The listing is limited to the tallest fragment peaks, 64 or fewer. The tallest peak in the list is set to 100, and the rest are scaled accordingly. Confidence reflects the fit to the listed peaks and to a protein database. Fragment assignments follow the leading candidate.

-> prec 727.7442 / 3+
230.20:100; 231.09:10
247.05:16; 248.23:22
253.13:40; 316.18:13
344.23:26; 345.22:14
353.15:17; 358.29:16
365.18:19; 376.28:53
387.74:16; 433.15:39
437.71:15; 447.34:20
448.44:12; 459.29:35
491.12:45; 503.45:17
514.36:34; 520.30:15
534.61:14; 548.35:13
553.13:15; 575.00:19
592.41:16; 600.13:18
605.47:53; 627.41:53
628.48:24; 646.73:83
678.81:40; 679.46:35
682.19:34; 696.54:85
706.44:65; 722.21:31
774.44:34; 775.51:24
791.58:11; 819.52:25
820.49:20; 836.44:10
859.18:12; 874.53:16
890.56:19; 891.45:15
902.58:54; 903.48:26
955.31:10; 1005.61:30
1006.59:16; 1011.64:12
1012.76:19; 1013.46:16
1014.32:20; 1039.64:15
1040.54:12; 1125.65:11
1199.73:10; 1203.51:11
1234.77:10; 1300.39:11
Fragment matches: y1 +K(+229.16) (376.28), y2 +A (447.34), y3 +T (548.35), y4 +G (605.47), y5 +T (706.44), y6 +I (819.52), y7 +A (890.56), y8 +D (1005.61), y8++ (503.45), b1 +(+229.16)-N (344.23), b3 +LG (514.36), b4 +L (627.41), b5 +F (774.44), b6 +Q (902.58), b7 +H (1039.64), b7++ (520.30), b9++ +HD (646.73), b10++ +A (682.19), y1-H2O (358.29), y9-NH3 (1125.65), b14-H2O++ (859.18), a1 (316.18), a6 (874.53), a7 (1011.64), b4 isotope (628.48), y8 isotope (1006.59), b7 isotope (1040.54)
Call: (+229.16)-NLGLFQHHDAITGTAK(+229.16) (high)
Mods: a TMT 6/10/11-plex tag on the N-terminus and a TMT 6/10/11-plex tag on K16
Precursor error: -0.0 ppm
Cleavages seen: 14 of 15
Protein match: Alpha-mannosidase 2 (Man2a1, P27046)
Residues: 561-576
Neutral mass: 2180.211 Da

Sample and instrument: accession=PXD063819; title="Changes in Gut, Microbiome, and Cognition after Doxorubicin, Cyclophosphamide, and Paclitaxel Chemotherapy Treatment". Material from Mus musculus was analysed. Proteolytic enzyme: trypsin. The spectra were recorded on Orbitrap Eclipse. Low-resolution MS/MS; allow 0.5 m/z on fragment masses.